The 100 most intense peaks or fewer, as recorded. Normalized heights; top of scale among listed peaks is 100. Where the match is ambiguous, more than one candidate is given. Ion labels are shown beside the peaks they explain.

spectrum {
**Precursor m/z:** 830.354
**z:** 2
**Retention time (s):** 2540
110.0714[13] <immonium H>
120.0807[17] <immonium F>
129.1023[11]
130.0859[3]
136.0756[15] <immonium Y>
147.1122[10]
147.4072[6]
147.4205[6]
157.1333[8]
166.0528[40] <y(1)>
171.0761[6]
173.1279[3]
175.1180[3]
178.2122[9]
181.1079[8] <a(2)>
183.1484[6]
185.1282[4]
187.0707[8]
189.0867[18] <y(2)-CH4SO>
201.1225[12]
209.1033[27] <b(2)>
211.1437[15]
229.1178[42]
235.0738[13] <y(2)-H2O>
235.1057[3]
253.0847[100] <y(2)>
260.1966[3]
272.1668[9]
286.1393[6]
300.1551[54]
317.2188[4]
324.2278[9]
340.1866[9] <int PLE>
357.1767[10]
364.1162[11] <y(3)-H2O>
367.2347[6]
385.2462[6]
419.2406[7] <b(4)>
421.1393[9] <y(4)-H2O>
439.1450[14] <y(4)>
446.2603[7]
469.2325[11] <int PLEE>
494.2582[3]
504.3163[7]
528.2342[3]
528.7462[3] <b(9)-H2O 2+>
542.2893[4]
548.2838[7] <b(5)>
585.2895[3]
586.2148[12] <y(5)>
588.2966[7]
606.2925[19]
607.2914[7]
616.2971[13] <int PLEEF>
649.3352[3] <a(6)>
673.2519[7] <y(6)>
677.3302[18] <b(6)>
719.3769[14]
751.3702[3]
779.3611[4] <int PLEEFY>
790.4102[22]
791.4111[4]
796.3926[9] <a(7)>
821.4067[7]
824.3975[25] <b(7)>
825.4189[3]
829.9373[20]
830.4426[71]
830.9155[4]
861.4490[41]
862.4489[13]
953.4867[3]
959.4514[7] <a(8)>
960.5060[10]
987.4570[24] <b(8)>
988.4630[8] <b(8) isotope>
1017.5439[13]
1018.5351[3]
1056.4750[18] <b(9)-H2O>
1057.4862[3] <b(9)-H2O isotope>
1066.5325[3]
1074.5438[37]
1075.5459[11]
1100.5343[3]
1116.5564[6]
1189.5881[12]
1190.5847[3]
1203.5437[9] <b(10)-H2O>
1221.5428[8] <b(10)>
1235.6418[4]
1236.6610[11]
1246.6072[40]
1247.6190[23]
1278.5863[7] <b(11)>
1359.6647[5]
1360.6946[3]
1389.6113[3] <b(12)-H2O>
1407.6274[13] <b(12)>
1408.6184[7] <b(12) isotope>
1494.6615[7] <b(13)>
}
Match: HAPLEEFYSFGESM(ox)
Conf.: 0.99
Mods: oxidation on M14 | Theoretical neutral mass: 1658.6923 Da | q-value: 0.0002 | Neutral mass: 1658.693 Da

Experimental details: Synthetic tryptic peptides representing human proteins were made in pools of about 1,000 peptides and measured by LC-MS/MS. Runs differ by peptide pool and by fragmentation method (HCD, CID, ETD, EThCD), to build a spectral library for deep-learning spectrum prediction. Conditions of this sample: run type: standard; material: synthetic tryptic peptide pool. The fragmentation method was HCD, and the measurements were made on Orbitrap Fusion ETD. No biological sample was used; the peptides were synthesised.